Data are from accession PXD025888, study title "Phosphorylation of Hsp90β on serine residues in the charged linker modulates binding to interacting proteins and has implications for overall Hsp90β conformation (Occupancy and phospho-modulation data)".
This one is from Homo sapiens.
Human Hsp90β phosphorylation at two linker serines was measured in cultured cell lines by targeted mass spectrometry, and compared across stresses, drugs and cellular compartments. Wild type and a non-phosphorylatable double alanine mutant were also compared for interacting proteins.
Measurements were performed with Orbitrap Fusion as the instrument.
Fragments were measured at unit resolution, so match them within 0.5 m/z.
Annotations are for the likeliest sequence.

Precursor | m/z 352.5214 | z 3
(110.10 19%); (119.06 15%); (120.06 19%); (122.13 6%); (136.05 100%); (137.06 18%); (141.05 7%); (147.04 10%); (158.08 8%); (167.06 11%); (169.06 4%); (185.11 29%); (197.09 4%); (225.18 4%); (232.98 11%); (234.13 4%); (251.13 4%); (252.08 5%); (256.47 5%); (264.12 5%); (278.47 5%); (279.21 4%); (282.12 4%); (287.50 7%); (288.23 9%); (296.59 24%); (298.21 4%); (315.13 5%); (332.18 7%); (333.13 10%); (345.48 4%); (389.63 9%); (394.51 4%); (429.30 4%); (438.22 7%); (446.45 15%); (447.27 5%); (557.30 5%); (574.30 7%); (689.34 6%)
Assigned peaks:
185.11  y1 +R[Label:13C(6)15N(4)]
389.63  y6^2
167.06  y1-H2O
333.13  y2-H2O
332.18  b3-NH3
232.98  b4^2 or y3^2
296.59  b5^2 or y4^2
136.05  imm Y
Match: YNADQIR[Label:13C(6)15N(4)]R[Label:13C(6)15N(4)] - firm
Chemical formula: C31[13C]12H70N8[15N]8O14; Calculated monoisotopic mass: 1054.5423 Da; Mass error: +0.1 ppm; Cleavages seen: 2 of 7; Protein's organism: Homo sapiens; Observed mass: 1054.542 Da; Order not shown by the fragments: Y1-N2, A3-R7